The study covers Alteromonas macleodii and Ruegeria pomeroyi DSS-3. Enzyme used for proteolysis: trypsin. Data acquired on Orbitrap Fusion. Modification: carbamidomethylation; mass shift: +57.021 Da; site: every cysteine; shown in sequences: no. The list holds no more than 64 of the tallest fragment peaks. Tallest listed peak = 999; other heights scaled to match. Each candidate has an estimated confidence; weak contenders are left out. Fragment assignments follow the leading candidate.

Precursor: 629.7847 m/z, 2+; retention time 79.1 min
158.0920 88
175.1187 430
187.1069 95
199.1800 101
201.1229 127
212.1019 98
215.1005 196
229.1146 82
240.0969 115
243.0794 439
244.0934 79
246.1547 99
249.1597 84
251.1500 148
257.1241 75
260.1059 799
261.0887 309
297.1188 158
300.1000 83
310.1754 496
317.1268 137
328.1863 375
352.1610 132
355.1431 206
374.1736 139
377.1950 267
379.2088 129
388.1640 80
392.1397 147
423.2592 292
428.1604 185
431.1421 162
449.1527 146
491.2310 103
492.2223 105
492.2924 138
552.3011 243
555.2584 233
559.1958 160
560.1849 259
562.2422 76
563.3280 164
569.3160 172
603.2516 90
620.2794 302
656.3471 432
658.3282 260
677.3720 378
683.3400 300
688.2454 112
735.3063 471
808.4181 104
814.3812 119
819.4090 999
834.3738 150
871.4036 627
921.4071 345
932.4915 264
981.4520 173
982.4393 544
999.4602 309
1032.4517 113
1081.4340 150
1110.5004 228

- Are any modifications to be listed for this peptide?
  No, none.

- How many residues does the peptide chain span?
  10 residues long.

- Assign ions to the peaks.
  b2 = 260.1059; y7 = 871.4036; y8-NH3 = 982.4393; y2 = 310.1754; b2-NH3 = 243.0794; y8 = 999.4602; y5 = 683.3400; y3 = 423.2592; y4 = 552.3011; y9-H2O 2+ = 555.2584; y9-NH3 = 1110.5004; b4-NH3 = 428.1604; y8-H2O = 981.4520; b5-NH3 = 559.1958; int. GMME = 449.1527; int. MEL = 374.1736; int. QGM = 317.1268; y6 = 814.3812; y8-H2O 2+ = 491.2310; b3 = 388.1640

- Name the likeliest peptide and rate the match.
  MQQGMMELYK (99%)
Apparently also in the isolation window: LHGALANMCSVDQDMAR/3 at m/z 630.29, with y1 = 175.1187; y2 = 246.1547; b2 = 251.1500; y3 = 377.1950; b4 = 379.2088; y4 = 492.2223; b5 = 492.2924; b6 = 563.3280; y5 = 620.2794; b7 = 677.3720; y6 = 735.3063; y7 = 834.3738; y8 = 921.4071; y9 = 1081.4340